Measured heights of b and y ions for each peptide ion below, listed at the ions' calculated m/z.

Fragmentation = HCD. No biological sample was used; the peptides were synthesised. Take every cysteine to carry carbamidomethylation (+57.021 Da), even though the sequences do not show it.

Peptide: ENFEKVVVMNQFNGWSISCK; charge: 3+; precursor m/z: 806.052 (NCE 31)
147.113,393 y1; 244.093,190 b2;
307.143,280 y2; 394.175,961 y3;
507.260,294 y4; 594.292,808 y5;
659.827,165 b11²⁺; 747.367,272 b6;
780.371,263 y6; 837.392,757 y7;
846.436,460 b7; 945.504,443 b8;
951.435,999 y8; 1076.544,227 b9;
1098.504,653 y9; 1340.605,165 y11

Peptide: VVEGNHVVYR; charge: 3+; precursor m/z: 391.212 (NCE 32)
175.119,382 y1; 199.144,183 b2;
318.659,3 b6²⁺; 328.187,6 b3;
337.193,543 y5²⁺; 338.182,370 y2;
385.208,4 b4; 394.214,91 y6²⁺;
422.725,239 y7²⁺; 437.251,999 y3;
487.246,257 y8²⁺; 499.259,8 b9²⁺;
536.319,786 y4; 536.780,111 y9²⁺;
636.310,46 b6; 673.378,193 y5;
735.378,9 b7; 787.421,40 y6;
844.442,166 y7; 973.485,54 y8

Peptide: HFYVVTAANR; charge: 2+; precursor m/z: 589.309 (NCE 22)
175.119,39 y1; 285.135,806 b2;
360.199,25 y3; 431.236,36 y4;
448.198,162 b3; 532.284,148 y5;
547.266,174 b4; 631.352,230 y6;
646.335,75 b5; 730.421,240 y7;
747.382,19 b6; 893.484,999 y8;
1040.552,296 y9

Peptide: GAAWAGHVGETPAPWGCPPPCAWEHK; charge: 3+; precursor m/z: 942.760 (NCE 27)
147.113,37 y1; 200.103,24 b3;
284.172,55 y2; 386.182,21 b4;
413.214,21 y3; 457.219,49 b5;
464.211,43 y7²⁺; 512.737,153 y8²⁺;
519.244,16 b11²⁺; 561.263,999 y9²⁺;
567.770,26 b12²⁺; 599.294,54 y4;
603.289,67 b13²⁺; 641.279,87 y10²⁺;
651.300,70 b7; 651.815,94 b14²⁺;
669.790,37 y11²⁺; 744.855,62 b15²⁺;
750.368,136 b8; 773.365,97 b16²⁺;
807.390,31 b9; 811.356,593 y13²⁺;
830.361,14 y6; 846.874,22 y14²⁺;
853.381,147 b17²⁺; 895.401,132 y15²⁺;
901.907,18 b18²⁺; 927.414,131 y7;
936.432,168 b10; 945.924,30 y16²⁺;
1024.467,275 y8; 1037.480,233 b11;
1038.956,35 y18²⁺; 1088.491,34 y19²⁺;
1121.520,915 y9; 1157.020,18 y20²⁺;
1185.531,72 y21²⁺; 1205.570,692 b13;
1221.049,52 y22²⁺; 1281.550,82 y10;
1338.572,157 y11; 1340.584,24 b25²⁺;
1488.702,42 b15; 1524.651,32 y12;
1545.723,46 b16; 1621.704,41 y13;
1705.754,139 b17

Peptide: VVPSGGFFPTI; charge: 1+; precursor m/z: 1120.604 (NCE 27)
233.150,39 y2; 330.202,319 y3;
477.271,319 y4; 644.340,185 b7;
791.409,624 b8; 922.467,999 y9;
989.509,41 b10

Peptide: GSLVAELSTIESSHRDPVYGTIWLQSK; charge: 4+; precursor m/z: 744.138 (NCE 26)
145.061,48 b2; 147.113,226 y1;
234.145,103 y2; 258.145,448 b3;
357.213,297 b4; 428.250,76 b5;
475.287,111 y4; 548.295,50 y9²⁺;
567.302,69 y14³⁺; 597.830,68 y10²⁺;
661.367,270 y5; 700.352,43 b20³⁺;
768.725,162 y20³⁺; 781.920,64 y13²⁺;
806.420,196 y21³⁺; 849.434,319 y22³⁺;
850.449,207 y14²⁺; 871.450,72 b24³⁺;
873.113,999 y23³⁺; 893.965,83 y15²⁺;
906.136,491 y24³⁺; 937.481,119 y16²⁺;
1002.003,187 y17²⁺; 1058.545,94 y18²⁺;
1152.585,157 y20²⁺; 1291.704,76 y11

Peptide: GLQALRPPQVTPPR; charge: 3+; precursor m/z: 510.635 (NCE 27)
171.113,117 b2; 175.119,13 y1;
185.116,6 y3²⁺; 235.640,13 y4²⁺;
272.172,5 y2; 299.171,101 b3;
320.200,3 b6²⁺; 368.727,4 b7²⁺;
369.224,68 y3; 370.208,46 b4;
397.730,11 y7²⁺; 446.256,101 y8²⁺;
470.272,65 y4; 481.283,6 b9²⁺;
483.293,7 b5; 524.307,166 y9²⁺;
530.817,4 b10²⁺; 569.341,56 y5;
580.849,404 y10²⁺; 581.341,226 b11²⁺;
616.367,999 y11²⁺; 639.394,28 b6;
680.396,580 y12²⁺; 697.399,5 y6;
794.452,6 y7; 891.505,27 y8;
961.558,6 b9

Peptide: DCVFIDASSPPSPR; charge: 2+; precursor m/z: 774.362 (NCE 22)
175.119,13 y1; 272.172,137 y2;
276.065,329 b2; 359.204,20 y3;
375.133,530 b3; 456.257,50 y4;
513.764,4 y10²⁺; 522.202,455 b4;
553.309,999 y5; 587.299,36 y11²⁺;
635.286,247 b5; 636.833,43 y12²⁺;
640.341,284 y6; 727.373,300 y7;
750.313,81 b6; 798.410,222 y8;
821.350,151 b7; 908.382,77 b8;
913.437,719 y9; 995.414,95 b9;
1026.521,389 y10; 1092.467,6 b10;
1173.590,404 y11; 1272.658,72 y12;
1276.551,15 b12